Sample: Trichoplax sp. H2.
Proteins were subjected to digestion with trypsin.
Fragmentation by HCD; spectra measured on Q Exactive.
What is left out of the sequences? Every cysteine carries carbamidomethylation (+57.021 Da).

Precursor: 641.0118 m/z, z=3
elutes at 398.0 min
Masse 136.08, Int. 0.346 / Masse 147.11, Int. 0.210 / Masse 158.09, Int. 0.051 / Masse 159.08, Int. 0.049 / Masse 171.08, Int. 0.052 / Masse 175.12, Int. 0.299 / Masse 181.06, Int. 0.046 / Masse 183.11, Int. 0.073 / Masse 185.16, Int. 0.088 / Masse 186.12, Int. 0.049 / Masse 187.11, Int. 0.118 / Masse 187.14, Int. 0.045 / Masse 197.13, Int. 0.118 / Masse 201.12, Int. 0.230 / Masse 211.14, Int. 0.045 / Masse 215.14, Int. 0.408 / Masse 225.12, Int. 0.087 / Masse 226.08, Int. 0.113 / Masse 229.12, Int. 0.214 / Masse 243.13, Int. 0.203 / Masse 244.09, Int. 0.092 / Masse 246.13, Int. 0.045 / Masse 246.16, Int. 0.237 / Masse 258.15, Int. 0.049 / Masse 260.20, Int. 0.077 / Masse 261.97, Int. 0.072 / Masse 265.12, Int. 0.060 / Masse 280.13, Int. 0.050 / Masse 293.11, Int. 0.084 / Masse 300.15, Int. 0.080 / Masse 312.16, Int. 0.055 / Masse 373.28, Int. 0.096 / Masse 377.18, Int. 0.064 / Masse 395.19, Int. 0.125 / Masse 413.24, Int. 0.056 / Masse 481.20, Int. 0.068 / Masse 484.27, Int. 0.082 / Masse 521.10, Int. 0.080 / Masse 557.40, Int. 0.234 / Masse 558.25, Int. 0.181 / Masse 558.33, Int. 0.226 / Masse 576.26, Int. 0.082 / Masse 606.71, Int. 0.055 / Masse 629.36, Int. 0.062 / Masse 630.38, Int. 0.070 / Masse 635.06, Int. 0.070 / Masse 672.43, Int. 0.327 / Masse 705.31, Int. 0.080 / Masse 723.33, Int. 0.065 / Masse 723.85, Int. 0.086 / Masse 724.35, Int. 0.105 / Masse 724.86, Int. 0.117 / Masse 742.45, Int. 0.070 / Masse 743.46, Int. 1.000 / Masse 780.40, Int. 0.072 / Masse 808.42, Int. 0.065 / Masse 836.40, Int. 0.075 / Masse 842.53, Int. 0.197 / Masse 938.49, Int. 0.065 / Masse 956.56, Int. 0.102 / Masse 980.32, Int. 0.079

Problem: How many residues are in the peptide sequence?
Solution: Its length is 17 residues.

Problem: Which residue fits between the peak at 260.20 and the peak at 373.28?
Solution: The spacing comes out at 113.08. That corresponds to leucine or isoleucine (L/I), residue mass 113.08.

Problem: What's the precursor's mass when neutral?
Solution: With 1.00728 as the proton mass, (m/z − 1.00728) × 3 = 1920.014 Da.

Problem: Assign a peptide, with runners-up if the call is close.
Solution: ELSTYELENVADALILK
How sure: near certain, 99%

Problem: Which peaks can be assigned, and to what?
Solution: 136.08: Y immonium | 147.11: y1 | 183.11: internal LS-H2O | 187.14: y3++ | 201.12: internal LS | 215.14: a2 | 225.12: b2-H2O | 226.08: internal EN-H2O | 243.13: b2 | 244.09: internal EN | 260.20: y2 | 265.12: internal TY | 293.11: internal YE | 300.15: internal DAL | 312.16: b3-H2O | 373.28: y3 | 557.40: y5 | 576.26: b5-H2O | 672.43: y6 | 705.31: b6-H2O | 743.46: y7 | 836.40: b7 | 842.53: y8

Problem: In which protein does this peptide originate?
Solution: Cyclic nucleotide-binding domain-containing protein (TRIADDRAFT_28339, B3S3K3, Trichoplax adhaerens), residues 198 to 214.

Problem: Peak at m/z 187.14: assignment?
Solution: The peak at m/z 187.14 comes from y3++, that is, the last 3 residues (ILK), charge 2+.

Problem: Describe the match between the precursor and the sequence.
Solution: We calculate m/z 641.0103, so the error is +2.3 ppm.

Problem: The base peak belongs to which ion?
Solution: That's y7 at m/z 743.46, in other words the last 7 residues (ADALILK), charge 1+.